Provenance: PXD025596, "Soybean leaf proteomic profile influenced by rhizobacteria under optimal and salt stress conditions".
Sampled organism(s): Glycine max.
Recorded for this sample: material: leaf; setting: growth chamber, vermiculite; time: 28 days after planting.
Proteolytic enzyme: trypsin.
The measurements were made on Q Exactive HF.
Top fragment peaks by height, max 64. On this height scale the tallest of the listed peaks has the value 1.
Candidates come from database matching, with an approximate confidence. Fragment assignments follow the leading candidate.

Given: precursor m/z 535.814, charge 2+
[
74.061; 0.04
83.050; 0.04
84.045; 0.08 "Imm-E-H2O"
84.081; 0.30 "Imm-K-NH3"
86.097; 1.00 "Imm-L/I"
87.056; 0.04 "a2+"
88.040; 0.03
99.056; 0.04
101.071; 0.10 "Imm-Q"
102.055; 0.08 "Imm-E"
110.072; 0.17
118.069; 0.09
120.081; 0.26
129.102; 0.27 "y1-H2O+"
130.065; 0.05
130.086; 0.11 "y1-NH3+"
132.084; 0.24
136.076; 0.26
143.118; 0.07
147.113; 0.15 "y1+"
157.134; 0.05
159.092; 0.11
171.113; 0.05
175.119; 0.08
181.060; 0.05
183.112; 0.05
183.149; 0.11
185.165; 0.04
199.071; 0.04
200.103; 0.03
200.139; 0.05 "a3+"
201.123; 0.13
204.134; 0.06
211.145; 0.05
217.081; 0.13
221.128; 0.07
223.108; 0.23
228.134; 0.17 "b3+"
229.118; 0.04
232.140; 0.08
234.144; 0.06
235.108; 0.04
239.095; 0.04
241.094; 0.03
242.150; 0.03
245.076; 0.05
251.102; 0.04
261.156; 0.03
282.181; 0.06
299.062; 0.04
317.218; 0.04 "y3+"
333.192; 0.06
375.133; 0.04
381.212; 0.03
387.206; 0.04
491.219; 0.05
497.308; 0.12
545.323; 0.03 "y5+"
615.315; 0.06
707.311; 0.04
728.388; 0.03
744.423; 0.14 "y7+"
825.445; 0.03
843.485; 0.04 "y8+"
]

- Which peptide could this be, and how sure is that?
  GGLVAQVEGLK (almost certain)

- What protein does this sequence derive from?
  Small ribosomal subunit protein bS1c (LOC100810511, I1L0M6), residues 190 to 200; number of other genes with the same peptide: 1.